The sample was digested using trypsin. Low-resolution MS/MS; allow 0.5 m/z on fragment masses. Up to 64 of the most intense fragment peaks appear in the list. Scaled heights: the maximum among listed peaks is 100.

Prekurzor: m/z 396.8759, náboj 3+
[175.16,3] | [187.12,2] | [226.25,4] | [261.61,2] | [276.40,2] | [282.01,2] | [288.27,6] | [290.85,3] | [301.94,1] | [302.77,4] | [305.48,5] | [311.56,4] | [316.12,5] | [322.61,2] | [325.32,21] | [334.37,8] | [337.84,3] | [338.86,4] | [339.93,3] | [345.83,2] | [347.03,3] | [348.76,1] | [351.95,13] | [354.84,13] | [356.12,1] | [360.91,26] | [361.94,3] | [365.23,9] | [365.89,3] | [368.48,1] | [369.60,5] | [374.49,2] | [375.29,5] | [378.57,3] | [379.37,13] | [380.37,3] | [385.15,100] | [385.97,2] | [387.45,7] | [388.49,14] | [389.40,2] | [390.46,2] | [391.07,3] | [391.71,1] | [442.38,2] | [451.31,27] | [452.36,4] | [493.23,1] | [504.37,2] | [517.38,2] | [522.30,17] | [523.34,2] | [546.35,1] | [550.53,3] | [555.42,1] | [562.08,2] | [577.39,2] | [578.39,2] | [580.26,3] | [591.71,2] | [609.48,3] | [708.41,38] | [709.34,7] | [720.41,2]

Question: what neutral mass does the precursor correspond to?
1187.606 Da. Working: subtract the proton mass 1.00728 from the m/z, then multiply by 3.

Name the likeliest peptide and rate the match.
- HQLNSSAYIR, probability 0.99

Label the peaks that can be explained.
y1 at 175.16, y2 at 288.27, y3 at 451.31, y4 at 522.30, y5 at 609.48, b3 at 379.37, b5 at 580.26, b5++ at 290.85, b6++ at 334.37, b6-H2O++ at 325.32, b7-H2O++ at 360.91, b3 M+1 at 380.37, y3 M+1 at 452.36, y4 M+1 at 523.34